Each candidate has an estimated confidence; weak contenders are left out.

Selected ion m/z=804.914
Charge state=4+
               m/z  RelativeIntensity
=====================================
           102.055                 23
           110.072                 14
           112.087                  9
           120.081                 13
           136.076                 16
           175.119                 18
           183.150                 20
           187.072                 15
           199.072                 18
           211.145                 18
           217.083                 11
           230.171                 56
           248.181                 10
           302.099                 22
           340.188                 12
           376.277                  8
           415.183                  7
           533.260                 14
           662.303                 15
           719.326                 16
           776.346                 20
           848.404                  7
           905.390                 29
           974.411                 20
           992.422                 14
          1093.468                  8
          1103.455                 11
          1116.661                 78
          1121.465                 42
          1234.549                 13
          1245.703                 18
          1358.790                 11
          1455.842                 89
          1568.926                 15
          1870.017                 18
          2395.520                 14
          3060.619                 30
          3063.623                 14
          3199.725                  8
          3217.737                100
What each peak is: [(175.12, "y1"), (1116.66, "y8"), (1245.70, "y9"), (1358.79, "y10"), (1455.84, "y11"), (1568.93, "y12"), (1870.02, "y15"), (533.26, "b3"), (662.30, "b4"), (719.33, "b5"), (776.35, "b6"), (905.39, "b7"), (992.42, "b8"), (1121.47, "b9"), (1234.55, "b10"), (974.41, "b8-18"), (1103.46, "b9-18"), (1093.47, "a9"), (183.15, "internal LP-28"), (187.07, "internal EG"), (199.07, "internal ES-18"), (211.15, "internal LP"), (217.08, "internal ES"), (302.10, "internal GDE"), (340.19, "internal PLE"), (415.18, "internal LGED"), (102.06, "imm. E"), (112.09, "imm. R-17"), (230.17, "intact tag")]
Leading candidate: [TMT6plex]-MGDEGGESELLGEDLPLEPSVTK[TMT6plex]AER, very high
Chemical formula: C131[13C]8H228N32[15N]2O50S; Theoretical neutral mass: 3215.6273 Da; Cleavages seen: 15 of 25; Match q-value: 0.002; Order not shown by the fragments: M1-D3, G12-D14, P19-E25

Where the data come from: Organism: Homo sapiens. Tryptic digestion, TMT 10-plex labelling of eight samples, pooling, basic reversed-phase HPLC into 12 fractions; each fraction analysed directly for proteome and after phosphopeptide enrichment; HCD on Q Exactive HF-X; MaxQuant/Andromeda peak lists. Sample conditions: strain: iPSC line with NKX2-1 GFP and SFTPC tdTomato reporters; material: iPSC-derived alveolar epithelial type 2 cells; genotype: doxycycline-inducible KRAS G12D in AAVS1; extract: whole proteome; tmt mix: doxycycline vs vehicle. Proteins were proteolysed with trypsin. The instrument used was Q Exactive HF-X. Note that fragments of known charge are reported as if singly charged.